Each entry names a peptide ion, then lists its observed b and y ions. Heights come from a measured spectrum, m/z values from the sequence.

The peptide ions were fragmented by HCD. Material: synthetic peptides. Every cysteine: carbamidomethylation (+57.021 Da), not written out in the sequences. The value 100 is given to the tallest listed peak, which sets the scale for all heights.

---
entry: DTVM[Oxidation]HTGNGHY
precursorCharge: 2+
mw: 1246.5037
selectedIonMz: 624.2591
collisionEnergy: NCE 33
m_z: [648.274,785.333,217.082,547.226,466.688,533.722,929.378,319.140,932.368,516.222,316.150,566.746,376.162,393.170,463.186]
abundance: [100,98,77,68,60,53,49,44,44,40,37,30,26,26,23]
annotation: ["y6","y7","b2","y5","y8++","b10++","b9","y2","y8","y9++","b3","y10++","y3","y7++","b4"]

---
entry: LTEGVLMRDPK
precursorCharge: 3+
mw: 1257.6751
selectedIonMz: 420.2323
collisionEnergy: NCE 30
m_z: [244.166,147.113,215.139,759.418,915.508,573.303,646.334,359.193,458.258,515.294,522.779]
abundance: [100,15,9,7,6,5,4,2,2,2,2]
annotation: ["y2","y1","b2","y6","y8","y10++","y5","y3","y8++","y4","y9++"]

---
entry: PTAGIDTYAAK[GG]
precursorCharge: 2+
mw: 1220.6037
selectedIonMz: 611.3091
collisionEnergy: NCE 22
m_z: [261.156,332.193,403.230,961.463,890.425,1023.511,199.108,555.277,566.293,440.250,782.368,819.388,656.325,667.341,952.473,1124.558,270.145,327.166,895.452,562.783,512.259]
abundance: [100,78,39,34,28,25,22,20,20,19,18,16,12,11,11,10,7,7,4,2,1]
annotation: ["y1","y2","y3","b10","b9","y9","b2","b6","y4","b5","y6","b8","b7","y5","y8","y10","b3","b4","y7","y10++","y9++"]

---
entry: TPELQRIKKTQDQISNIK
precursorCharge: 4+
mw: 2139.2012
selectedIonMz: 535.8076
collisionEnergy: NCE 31
m_z: [680.392,648.041,147.113,605.027,461.272,574.356,199.108,260.197,702.414,567.332,817.441,480.272,587.825,328.150,374.240,522.958,627.678,783.934,941.013,1046.548]
abundance: [100,68,23,23,20,14,12,9,9,5,5,4,4,2,2,2,2,2,2,2]
annotation: ["y17+++","y16+++","y1","y15+++","y4","y5","b2","y2","y6","y14+++","y7","b12+++","y10++","b3","y3","b13+++","b16+++","b13++","b16++","y9"]

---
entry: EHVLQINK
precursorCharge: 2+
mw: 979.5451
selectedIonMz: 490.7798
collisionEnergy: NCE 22
m_z: [267.109,714.451,615.382,366.177,426.259,502.298,261.156,374.240,147.113,607.320,479.261,720.404,834.447]
abundance: [100,71,58,49,49,35,32,23,22,10,9,9,6]
annotation: ["b2","y6","y5","b3","y7++","y4","y2","y3","y1","b5","b4","b6","b7"]

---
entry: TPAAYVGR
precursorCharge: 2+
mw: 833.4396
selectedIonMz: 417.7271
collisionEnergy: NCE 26
m_z: [367.203,636.346,565.309,494.272,199.108,270.145,733.399,331.209,341.182,232.140,175.119]
abundance: [100,54,35,24,15,9,8,7,5,3,1]
annotation: ["y7++","y6","y5","y4","b2","b3","y7","y3","b4","y2","y1"]

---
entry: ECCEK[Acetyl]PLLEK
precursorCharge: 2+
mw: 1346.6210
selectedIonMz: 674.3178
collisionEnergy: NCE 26
m_z: [599.376,1058.555,769.482,529.781,290.081,898.524,276.155,389.239,609.797,147.113,502.324,749.259,450.111,579.154,959.396,1072.480,1201.523]
abundance: [100,38,29,25,23,23,18,17,13,10,5,5,4,2,2,2,1]
annotation: ["y5","y8","y6","y8++","b2","y7","y2","y3","y9++","y1","y4","b5","b3","b4","b7","b8","b9"]

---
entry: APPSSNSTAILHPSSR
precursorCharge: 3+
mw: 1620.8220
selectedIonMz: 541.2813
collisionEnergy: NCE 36
m_z: [446.236,583.295,696.379,169.097,880.500,809.463,727.373,981.548,1068.580,742.337,1269.655,292.151,678.847,175.119,349.183,1182.623,1356.687,635.331,534.793,223.622,440.754,491.277,591.815,775.900,813.374,926.458]
abundance: [100,44,32,21,20,18,17,15,10,7,7,6,6,5,5,5,5,4,3,2,2,2,2,2,1,1]
annotation: ["y4","y5","y6","b2","y8","y7","y14++","y9","y10","b8","y12","y5++","y13++","y1","y3","y11","y13","y12++","y10++","y4++","y8++","y9++","y11++","y15++","b9","b10"]

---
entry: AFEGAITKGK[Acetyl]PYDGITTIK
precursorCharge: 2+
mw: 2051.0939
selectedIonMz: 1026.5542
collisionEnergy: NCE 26
m_z: [1007.541,1045.568,1234.668,632.398,1463.810,852.980,476.214,1420.711,1362.763,462.292,589.298,917.501,788.951,732.409,1177.646,690.346,795.912,361.245,875.462,818.441,1576.895,260.197,681.885,739.370,147.113,405.177,747.425]
abundance: [100,87,87,56,45,43,41,36,29,23,23,23,20,19,18,15,14,9,9,8,8,6,6,6,5,5,5]
annotation: ["y9","b10","y11","y6","y13","y16++","b5","b13","y12","y4","b6","y17++","y14++","y13++","y10","b7","b15++","y3","b9","b8","y14","y2","y12++","b14++","y1","b4","y7"]

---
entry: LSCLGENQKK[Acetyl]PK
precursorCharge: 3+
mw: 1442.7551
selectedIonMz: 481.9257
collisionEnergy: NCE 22
m_z: [665.843,622.327,201.123,485.769,542.311,361.154,147.113,244.166,392.737,414.271,457.259]
abundance: [100,94,28,28,22,4,1,1,1,1,1]
annotation: ["y11++","y10++","b2","y8++","y9++","b3","y1","y2","y6++","y3","y7++"]

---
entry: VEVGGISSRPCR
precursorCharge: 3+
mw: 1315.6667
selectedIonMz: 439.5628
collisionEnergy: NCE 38
m_z: [544.785,495.251,229.118,609.306,432.202,175.119,466.740,381.687,932.473,438.229,338.171,762.368,989.495,335.150,294.655,675.336]
abundance: [100,76,45,34,28,22,11,9,6,5,3,3,3,2,1,1]
annotation: ["y10++","y9++","b2","y11++","y3","y1","y8++","y6++","y8","y7++","y5++","y6","y9","y2","y4++","y5"]

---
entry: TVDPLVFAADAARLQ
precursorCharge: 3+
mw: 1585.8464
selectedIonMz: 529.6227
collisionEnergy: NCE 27
m_z: [673.363,744.400,625.356,487.299,558.336,772.424,815.437,201.123,962.505,526.287,416.262,843.461,147.076,316.150,260.160,372.704,481.756,279.672,337.185,408.222,413.203,587.833,636.359,1061.574,693.872,1029.525,1174.658]
abundance: [100,74,65,57,54,34,30,24,23,18,16,15,11,10,7,6,6,4,4,4,4,4,4,4,2,2,1]
annotation: ["y6","y7","b6","y4","y5","b7","y8","b2","y9","b5","y3","b8","y1","b3","y2","y7++","y9++","y5++","y6++","y8++","b4","y11++","y12++","y10","y13++","b10","y11"]